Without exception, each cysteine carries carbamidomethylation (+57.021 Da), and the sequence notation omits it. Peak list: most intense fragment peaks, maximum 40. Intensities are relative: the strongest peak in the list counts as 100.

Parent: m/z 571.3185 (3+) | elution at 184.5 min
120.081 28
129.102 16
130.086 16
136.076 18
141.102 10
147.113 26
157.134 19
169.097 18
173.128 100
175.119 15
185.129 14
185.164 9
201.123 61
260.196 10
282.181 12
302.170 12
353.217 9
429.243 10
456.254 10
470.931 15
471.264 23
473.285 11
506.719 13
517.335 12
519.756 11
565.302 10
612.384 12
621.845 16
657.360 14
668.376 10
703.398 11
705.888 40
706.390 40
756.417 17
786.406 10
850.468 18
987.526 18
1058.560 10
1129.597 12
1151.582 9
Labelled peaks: [(120.081, "imm(F)"), (129.102, "y_1-H2O"), (130.086, "y_1-NH3"), (141.102, "internal PA-CO"), (147.113, "y_1"), (157.134, "internal AL-CO"), (169.097, "internal PA"), (173.128, "a_2"), (185.129, "internal AL"), (201.123, "b_2"), (260.196, "y_2"), (282.181, "internal PAL"), (302.170, "b_3"), (353.217, "internal PALA"), (470.931, "y_13+++"), (471.264, "y_13+++ 13C"), (565.302, "y_10++"), (621.845, "y_11++"), (657.360, "y_12++"), (703.398, "y_6"), (705.888, "y_13++"), (706.390, "y_13++ 13C"), (756.417, "y_14++"), (850.468, "y_7"), (987.526, "y_8"), (1058.560, "y_9"), (1129.597, "y_10")]
Top hit: SLTPALAAHFSENLIK, near certain
Mods: none; Formula: C78H126N20O23; Theoretical neutral mass: 1710.9305 Da; Share of listed intensity explained: 80%; Order not fixed by the main ion series: S1-L2, S11-L14

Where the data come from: The sample was obtained from Homo sapiens. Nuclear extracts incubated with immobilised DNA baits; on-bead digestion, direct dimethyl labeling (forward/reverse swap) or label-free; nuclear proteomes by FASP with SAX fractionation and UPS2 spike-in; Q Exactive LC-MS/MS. Sample conditions: material: peripheral blood mononuclear cell nuclear extract; treatment: none (nuclear proteome); extract: nuclear extract, FASP digest; method: label-free, SAX fractionation; fraction: SAX pH 6. Fragmentation: HCD.